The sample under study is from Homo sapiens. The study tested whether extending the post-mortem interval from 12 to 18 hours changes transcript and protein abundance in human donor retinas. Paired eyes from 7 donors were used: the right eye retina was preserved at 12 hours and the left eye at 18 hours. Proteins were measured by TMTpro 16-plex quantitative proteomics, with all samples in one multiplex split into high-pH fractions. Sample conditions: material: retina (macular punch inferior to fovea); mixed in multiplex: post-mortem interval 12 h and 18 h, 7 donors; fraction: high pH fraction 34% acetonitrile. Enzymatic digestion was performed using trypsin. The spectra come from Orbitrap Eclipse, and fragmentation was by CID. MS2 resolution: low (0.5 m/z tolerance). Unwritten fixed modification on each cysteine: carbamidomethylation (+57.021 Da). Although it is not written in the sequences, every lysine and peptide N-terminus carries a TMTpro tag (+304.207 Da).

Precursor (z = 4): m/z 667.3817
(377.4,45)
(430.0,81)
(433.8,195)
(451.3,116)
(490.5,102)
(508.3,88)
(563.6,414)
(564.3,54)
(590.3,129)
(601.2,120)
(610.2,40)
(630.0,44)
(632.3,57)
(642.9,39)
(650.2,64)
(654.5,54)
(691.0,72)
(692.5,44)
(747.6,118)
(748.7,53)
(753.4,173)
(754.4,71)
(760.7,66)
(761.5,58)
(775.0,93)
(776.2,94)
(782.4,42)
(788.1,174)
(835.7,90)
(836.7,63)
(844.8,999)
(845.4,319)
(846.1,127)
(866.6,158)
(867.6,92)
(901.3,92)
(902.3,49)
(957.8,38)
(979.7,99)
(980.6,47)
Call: TLAYLLPAIVHIN(deam)HQPYLER, 60%; alternatively TLAYLLPAIVHINHQ(deam)PYLER, 15%
Positional isomers that this scan does not fully resolve.
Neutral mass: 2665.498 Da
Assigned peaks under the best match: 433.8: b5++ | 490.5: b6++ | 563.6: y14+++ | 590.3: b3 | 601.2: y15+++ | 654.5: y10++ | 753.4: b4 | 754.4: b4 M+1 | 760.7: y12++ | 844.8: y14++ | 866.6: b5 | 867.6: b5 M+1 | 901.3: y15++ | 957.8: y16++ | 979.7: b6 | 980.6: b6 M+1